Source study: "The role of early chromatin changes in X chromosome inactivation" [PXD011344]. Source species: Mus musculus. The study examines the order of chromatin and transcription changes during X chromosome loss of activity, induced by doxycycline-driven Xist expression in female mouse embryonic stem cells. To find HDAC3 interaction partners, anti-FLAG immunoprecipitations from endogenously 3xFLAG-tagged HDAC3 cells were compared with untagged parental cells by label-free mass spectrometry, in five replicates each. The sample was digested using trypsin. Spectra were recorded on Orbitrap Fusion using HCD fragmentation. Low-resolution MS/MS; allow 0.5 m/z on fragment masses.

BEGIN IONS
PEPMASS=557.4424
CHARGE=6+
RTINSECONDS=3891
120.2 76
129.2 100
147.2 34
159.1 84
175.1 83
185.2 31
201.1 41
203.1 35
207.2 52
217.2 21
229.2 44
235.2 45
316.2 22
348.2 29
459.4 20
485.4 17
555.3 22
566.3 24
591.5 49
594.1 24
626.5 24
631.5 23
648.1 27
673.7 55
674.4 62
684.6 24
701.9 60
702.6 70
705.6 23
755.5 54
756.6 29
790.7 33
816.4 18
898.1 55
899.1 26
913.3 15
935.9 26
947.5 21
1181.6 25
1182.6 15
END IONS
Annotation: 147.2: y1; 459.4: y4; 816.4: y7; 947.5: y8; 1181.6: y10; 591.5: y10^2; 648.1: y11^2; 705.6: y12^2; 790.7: y14^2; 594.1: y16^3; 898.1: y24^3; 935.9: y25^3; 235.2: b2; 129.2: y1-H2O; 684.6: y6-NH3; 217.2: b2-H2O; 316.2: b3-H2O; 631.5: b6-H2O; 207.2: a2; 120.2: imm(F); 1182.6: y10 iso1
Match: FSVCVLGDQQHCDEAKAVDIPHMDIEALKK
Posterior probability: 0.90
Precursor mass error: +0.3 ppm
Share of listed intensity explained: 48%
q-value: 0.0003
Protein match: Ribosomal protein (Rpl10a, Q5XJF6)
Position in protein: 63-92
Precursor neutral mass: 3338.611 Da
Residues whose order the peaks leave open: F1-S2, V3-V5, G7-E14, A15-K16, A17-V18, P21-H22, D24-E26, A27-K29